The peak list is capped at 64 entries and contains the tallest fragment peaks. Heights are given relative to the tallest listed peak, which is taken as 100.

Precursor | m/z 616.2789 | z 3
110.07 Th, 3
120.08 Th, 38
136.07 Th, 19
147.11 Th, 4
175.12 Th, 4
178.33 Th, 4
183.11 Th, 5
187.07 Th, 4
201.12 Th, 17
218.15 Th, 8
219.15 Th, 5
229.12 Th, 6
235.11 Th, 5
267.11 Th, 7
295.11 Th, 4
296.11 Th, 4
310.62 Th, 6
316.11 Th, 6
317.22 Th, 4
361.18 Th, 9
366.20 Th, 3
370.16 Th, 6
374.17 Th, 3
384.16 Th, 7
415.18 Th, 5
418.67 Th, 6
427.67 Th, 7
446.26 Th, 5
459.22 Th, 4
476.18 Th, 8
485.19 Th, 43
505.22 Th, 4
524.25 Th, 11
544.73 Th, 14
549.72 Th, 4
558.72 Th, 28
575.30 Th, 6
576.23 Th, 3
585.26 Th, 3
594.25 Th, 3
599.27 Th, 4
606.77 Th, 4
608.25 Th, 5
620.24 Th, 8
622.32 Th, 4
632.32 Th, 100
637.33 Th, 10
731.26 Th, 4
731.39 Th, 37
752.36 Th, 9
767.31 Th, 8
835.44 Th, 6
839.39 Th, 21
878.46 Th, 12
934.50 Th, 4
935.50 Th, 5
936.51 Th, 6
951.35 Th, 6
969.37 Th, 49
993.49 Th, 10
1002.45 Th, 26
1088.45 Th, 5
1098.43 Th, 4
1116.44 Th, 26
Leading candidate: THHEDFSDFVGEEVAK
Certainty: 0.99
Runners-up: none
Chemical formula: C81H115N21O29
Precursor error: -1.1 ppm
Intensity explained: 70%
Cleavages seen: 12 of 15
Residues the ladder does not order: T1-E4
Fragment assignments: imm(H) (110.07), imm(F) (120.08), y1 (147.11), int. GE (187.07), y2-NH3 (201.12), y2 (218.15), int. EV (229.12), int. FS (235.11), b5++ (310.62), int. GEE (316.11), y3 (317.22), y7++ (366.20), b6++ (384.16), int. VGEE (415.18), b7-H2O++ (418.67), b7++ (427.67), y4 (446.26), b8-H2O++ (476.18), b8++ (485.19), b4 (505.22), b9-H2O++ (549.72), b9++ (558.72), y5 (575.30), b10++ (608.25), b5 (620.24), y6 (632.32), y7 (731.39), b6 (767.31), y8 (878.46), b8-H2O (951.35), b8 (969.37), y9 (993.49), a9 (1088.45), b9-H2O (1098.43), b9 (1116.44)

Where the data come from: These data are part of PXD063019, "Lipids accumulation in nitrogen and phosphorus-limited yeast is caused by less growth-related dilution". Organisms in this study: Yarrowia lipolytica and Rhodotorula toruloides. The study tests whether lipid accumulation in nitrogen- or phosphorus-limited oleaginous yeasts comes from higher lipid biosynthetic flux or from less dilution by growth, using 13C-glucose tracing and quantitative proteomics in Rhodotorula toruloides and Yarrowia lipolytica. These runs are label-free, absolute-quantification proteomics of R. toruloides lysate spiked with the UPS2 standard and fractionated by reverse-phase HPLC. Experimental condition: strain: IFO0880; material: cells; method: label-free data-dependent acquisition, Orbitrap Fusion Lumos. Digestion of the proteins employed trypsin. Fragmentation type: HCD.